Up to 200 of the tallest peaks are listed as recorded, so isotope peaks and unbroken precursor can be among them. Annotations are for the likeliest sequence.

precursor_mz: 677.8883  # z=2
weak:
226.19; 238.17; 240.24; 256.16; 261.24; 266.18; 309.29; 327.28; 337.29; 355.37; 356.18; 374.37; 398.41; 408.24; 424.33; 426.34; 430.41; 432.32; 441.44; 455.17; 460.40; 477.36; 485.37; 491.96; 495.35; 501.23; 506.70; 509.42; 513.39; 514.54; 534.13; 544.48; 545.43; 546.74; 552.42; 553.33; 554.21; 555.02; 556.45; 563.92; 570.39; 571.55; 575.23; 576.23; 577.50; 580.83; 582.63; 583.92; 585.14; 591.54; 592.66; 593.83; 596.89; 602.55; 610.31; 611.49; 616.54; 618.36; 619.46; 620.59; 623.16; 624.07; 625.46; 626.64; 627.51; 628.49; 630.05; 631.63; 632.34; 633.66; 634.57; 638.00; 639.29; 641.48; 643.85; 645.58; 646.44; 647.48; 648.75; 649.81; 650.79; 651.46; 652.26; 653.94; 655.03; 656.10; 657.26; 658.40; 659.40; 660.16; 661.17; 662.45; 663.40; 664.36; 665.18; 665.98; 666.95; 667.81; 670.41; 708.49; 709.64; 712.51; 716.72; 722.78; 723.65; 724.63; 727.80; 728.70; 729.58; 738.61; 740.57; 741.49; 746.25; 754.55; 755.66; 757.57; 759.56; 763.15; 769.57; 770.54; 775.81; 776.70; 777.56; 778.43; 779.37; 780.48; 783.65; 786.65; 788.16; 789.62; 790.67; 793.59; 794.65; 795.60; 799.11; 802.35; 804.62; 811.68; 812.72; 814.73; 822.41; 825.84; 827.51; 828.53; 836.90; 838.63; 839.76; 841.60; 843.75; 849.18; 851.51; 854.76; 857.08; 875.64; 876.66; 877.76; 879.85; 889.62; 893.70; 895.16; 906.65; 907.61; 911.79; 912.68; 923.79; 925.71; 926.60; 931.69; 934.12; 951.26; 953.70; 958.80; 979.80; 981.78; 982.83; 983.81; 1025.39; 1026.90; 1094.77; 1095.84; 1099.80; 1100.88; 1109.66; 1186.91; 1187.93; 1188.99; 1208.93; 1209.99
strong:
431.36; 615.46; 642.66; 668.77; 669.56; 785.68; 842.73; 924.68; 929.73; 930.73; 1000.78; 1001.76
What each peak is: y2 261.24; y3 374.37; y4 431.36; y5 544.48; y6 615.46; y7 728.70; y8 785.68; y9 842.73; y10 929.73; y11 1000.78; y12 1099.80; y13 1186.91; y14^2 642.66; b4 355.37; b5 426.34; b6 513.39; b9 740.57; b10 811.68; b11 924.68; b12 981.78; b13 1094.77; b14 1208.93; y13-H2O^2 585.14; b5-H2O 408.24; b7-H2O 552.42; b10-H2O 793.59; b11-H2O 906.65; a5 398.41; prec-H2O^2 668.77; b4 13C 356.18; y4 13C 432.32; y5 13C 545.43; b7-H2O 13C 553.33; y6 13C 616.54; y7 13C 729.58; y8 13C 786.65; b10 13C 812.72; y9 13C 843.75; b11-H2O 13C 907.61; b11 13C 925.71; y10 13C 930.73; y11 13C 1001.76; b13 13C 1095.84; y13 13C 1187.93; b14 13C 1209.99
Putative peptide: APSVASGGIAIGLNK
Estimated confidence: very strong, 99%
Other contenders: none found
Chemical formula: C59H103N17O19 | Calculated mass: 1353.7616 Da | Matched intensity: 56% | Cleavages seen: 14 of 14 | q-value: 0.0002

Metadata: The material is from Selaginella moellendorffii. Co-fractionation mass spectrometry of a native protein extract from the spike moss Selaginella moellendorffii to discover conserved protein complexes. One extract from green tissue was separated by size exclusion chromatography and by a triple-column ion exchange series, and each fraction was analysed by LC-MS/MS. Recorded for this sample: run type: fraction series; material: green tissue; extract: native protein extract, size exclusion chromatography; fraction: SEC fraction 05. Proteins were digested with trypsin. Instrument for these spectra: Orbitrap Fusion Lumos. The fragment scans are low resolution (about ±0.5 m/z).